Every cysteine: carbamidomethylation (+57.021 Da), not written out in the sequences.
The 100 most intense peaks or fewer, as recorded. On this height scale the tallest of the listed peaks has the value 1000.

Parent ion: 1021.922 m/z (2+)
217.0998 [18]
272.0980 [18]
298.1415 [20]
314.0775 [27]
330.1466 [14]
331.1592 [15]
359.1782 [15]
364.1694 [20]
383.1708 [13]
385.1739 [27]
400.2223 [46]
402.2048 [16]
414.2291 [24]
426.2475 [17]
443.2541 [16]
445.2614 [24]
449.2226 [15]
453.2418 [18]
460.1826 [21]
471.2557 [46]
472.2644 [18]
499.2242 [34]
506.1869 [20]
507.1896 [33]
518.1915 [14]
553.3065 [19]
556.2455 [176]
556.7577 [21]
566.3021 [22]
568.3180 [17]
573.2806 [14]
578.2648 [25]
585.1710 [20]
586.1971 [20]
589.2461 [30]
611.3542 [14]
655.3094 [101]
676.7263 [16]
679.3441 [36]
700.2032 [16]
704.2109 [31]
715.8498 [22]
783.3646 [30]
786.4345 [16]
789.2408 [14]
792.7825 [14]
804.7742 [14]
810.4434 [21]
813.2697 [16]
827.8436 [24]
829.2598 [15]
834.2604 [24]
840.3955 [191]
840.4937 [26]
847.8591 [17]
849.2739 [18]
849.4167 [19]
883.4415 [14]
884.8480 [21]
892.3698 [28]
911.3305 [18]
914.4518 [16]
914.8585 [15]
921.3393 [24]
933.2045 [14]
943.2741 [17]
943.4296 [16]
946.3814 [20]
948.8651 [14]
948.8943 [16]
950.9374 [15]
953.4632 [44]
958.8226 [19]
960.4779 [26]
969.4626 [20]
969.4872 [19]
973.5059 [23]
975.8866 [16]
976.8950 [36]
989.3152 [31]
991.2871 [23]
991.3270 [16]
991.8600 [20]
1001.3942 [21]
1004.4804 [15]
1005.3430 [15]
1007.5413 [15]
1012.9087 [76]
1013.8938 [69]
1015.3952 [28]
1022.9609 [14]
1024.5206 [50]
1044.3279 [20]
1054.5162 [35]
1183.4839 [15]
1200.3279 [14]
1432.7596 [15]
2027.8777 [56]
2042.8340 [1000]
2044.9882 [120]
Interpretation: FNEDCYCTIGQVGNTQH
Confidence in the match: 99%
Modifications: only the fixed ones
Formula: C84H123N25O31S2
Calculated mass: 2041.8258 Da
Share of listed intensity explained: 47%
Protein's organism: Akkermansia muciniphila
Neutral mass: 2041.829 Da
Ions assigned:
  499.22 y4
  506.19 b4
  556.25 y5
  655.31 y6
  783.36 y7
  840.40 y8
  953.46 y9
  989.32 b7
  1012.91 prec-18^2
  1054.52 y10
  2042.83 prec

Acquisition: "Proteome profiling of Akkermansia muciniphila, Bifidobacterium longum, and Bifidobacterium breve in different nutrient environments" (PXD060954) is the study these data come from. Species: Akkermansia muciniphila ATCC BAA-835. Conditions of this sample: strain: ATCC BAA-835; treatment: monoculture; medium: BHI base medium; material: cell pellet; time: 24 h. Enzyme used for proteolysis: trypsin. Mass spectrometer: timsTOF Pro.